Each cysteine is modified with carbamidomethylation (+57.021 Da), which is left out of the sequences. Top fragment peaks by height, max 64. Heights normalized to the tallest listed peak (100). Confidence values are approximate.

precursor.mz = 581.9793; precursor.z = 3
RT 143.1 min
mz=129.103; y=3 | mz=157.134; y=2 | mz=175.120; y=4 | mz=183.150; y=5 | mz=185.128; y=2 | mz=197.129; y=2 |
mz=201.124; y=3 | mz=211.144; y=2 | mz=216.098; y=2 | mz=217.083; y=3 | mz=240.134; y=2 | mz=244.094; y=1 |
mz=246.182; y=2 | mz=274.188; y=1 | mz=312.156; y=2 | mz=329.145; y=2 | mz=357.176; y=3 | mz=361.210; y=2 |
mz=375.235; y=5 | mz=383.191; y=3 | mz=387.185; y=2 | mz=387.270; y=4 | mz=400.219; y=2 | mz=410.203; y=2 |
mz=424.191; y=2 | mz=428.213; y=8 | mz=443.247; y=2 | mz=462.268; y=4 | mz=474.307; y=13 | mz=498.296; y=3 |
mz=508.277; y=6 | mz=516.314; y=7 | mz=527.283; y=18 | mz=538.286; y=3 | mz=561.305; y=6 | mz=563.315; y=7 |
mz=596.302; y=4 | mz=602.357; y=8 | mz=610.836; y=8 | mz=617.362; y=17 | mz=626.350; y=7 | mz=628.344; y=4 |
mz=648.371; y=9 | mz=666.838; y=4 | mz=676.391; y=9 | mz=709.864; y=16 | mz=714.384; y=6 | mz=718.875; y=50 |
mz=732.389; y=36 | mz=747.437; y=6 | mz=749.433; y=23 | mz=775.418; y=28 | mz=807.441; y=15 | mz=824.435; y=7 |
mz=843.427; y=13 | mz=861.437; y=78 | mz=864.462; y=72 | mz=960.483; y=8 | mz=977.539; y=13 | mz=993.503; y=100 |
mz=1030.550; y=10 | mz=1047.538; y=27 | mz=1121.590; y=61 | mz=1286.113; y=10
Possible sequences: {"AGAEVVVASVEDTEIVR": "high"}
Modified residues: none | Elemental formula: C74H126N20O28 | Share of listed intensity explained: 30% | From protein: DJ-1 family protein (BN1205_031580, B9PZH8) | Species: Toxoplasma gondii | Neutral mass: 1742.916 Da
Marked peaks:
y(1): 175.120
y(2): 274.188
b(4): 329.145
internal GAEV: 357.176
internal ASVE: 387.185
y(3): 387.270
a(5): 400.219
b(5)-H2O: 410.203
b(5): 428.213
internal TEIV: 443.247
y(4): 516.314
b(6): 527.283
y(5): 617.362
b(7): 626.350
y(6)-H2O: 714.384
y(6): 732.389
y(7)-H2O: 843.427
y(7): 861.437
y(9): 1047.538
Probable co-eluting peptide: VPLSEVKEDFQVSLR (3+), giving b(2) 197.129, y(3) 375.235, y(4) 474.307, y(6) 749.433, y(7) 864.462, y(8) 993.503, y(9) 1121.590

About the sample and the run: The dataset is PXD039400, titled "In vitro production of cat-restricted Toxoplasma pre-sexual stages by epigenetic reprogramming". The study's record names Homo sapiens and Toxoplasma gondii RH. Sample details: strain: RH AP2XII-1 mAID / AP2XI-2 mAID; material: infected human foreskin fibroblast cells; genotype: AP2XII-1 and AP2XI-2 conditional double knockdown (auxin-inducible degron); treatment: indole-3-acetic acid (AP2 depletion); time: 48 h; medium: DMEM with 10% fetal bovine serum. enzyme=trypsin. Instrument for these spectra: Q Exactive HF.